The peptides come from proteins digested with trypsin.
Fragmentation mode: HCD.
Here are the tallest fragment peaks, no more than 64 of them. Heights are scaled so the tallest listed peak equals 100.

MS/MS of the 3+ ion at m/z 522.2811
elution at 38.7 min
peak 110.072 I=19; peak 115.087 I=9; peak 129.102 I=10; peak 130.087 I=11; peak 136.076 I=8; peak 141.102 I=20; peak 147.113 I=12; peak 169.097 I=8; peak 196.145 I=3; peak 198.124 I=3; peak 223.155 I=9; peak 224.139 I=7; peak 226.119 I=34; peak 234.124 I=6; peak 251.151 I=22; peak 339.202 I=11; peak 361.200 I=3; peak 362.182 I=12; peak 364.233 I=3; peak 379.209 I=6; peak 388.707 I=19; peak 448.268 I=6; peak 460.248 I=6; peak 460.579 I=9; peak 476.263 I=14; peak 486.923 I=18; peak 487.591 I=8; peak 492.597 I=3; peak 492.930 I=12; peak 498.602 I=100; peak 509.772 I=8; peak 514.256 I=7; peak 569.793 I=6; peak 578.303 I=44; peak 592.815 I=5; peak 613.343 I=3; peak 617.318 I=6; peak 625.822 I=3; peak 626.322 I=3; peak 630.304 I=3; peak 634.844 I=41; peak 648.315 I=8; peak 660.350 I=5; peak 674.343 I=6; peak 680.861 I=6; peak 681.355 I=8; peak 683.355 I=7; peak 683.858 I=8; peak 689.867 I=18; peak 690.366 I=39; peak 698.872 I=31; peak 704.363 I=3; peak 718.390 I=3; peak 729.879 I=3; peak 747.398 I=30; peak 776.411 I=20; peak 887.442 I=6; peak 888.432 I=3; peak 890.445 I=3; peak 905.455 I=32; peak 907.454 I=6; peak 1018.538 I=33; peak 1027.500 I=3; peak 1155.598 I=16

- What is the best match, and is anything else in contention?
  #1 APQLHLEYRFYK [almost certain, 99%]

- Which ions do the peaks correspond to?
  m/z 110.072: H immonium
m/z 129.102: y1-H2O
m/z 130.087: y1-NH3
m/z 136.076: Y immonium
m/z 141.102: a2
m/z 147.113: y1
m/z 169.097: b2
m/z 198.124: int. PQ-CO
m/z 223.155: int. LH-CO
m/z 226.119: int. PQ
m/z 251.151: int. LH
m/z 339.202: int. PQL
m/z 364.233: int. LHL
m/z 379.209: int. QLH
m/z 388.707: y5++
m/z 476.263: int. PQLH
m/z 498.602: y11+++
m/z 509.772: y7++
m/z 569.793: y8-NH3++
m/z 578.303: y8++
m/z 613.343: y4
m/z 630.304: int. YRFY
m/z 634.844: y9++
m/z 689.867: y10-H2O++
m/z 690.366: y10-NH3++
m/z 698.872: y10++
m/z 718.390: int. PQLHLE
m/z 747.398: y11++
m/z 776.411: y5
m/z 887.442: y6-H2O
m/z 888.432: y6-NH3
m/z 905.455: y6
m/z 1018.538: y7
m/z 1155.598: y8